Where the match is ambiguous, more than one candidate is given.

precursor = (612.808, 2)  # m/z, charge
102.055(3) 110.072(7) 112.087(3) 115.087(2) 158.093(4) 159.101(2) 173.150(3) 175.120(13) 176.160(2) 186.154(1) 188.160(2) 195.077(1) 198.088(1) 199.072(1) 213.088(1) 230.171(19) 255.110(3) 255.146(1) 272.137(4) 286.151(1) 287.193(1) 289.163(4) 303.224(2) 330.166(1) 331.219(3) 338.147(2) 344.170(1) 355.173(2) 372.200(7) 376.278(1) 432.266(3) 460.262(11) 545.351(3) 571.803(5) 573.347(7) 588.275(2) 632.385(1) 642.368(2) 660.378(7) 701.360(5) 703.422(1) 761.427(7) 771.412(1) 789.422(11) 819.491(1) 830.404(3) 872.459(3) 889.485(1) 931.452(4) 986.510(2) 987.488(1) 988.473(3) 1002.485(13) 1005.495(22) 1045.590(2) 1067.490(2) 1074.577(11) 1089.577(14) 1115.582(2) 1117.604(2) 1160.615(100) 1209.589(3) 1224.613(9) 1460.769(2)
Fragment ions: y1 +R = 175.120 | y2 +N = 289.163 | b1 +(+229.16)-T = 331.219 | b2 +E = 460.262 | b3 +I = 573.347 | b4 +S = 660.378 | b5 +E = 789.422 | y1-NH3 = 158.093 | y2-NH3 = 272.137 | y3-CH4SO = 372.200 | y5-CH4SO = 588.275 | y6-CH4SO = 701.360 | y7-CH4SO = 830.404 | b4-H2O = 642.368 | b5-H2O = 771.412 | b6-CH4SO = 872.459 | a1 = 303.224 | a2 = 432.266 | a3 = 545.351 | a4 = 632.385 | a5 = 761.427 | prec = 1224.613 | int. EIS = 330.166 | immonium E = 102.055 | immonium R-NH3 = 112.087 | intact tag = 230.171
Best candidate: (+229.16)-TEISEM(+15.99)NR, 0.99
Molecular formula: C46[13C]4H86N13[15N]O19S
Backbone bonds with an ion: 7 of 7
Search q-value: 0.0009
Protein's organism: Homo sapiens
Residues whose order the peaks leave open: none

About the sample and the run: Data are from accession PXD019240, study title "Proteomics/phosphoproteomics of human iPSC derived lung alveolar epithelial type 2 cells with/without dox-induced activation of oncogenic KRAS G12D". Organism of origin: Homo sapiens. Protease used: trypsin. Acquisition was done on Q Exactive HF-X. Note that fragments of known charge are reported as if singly charged.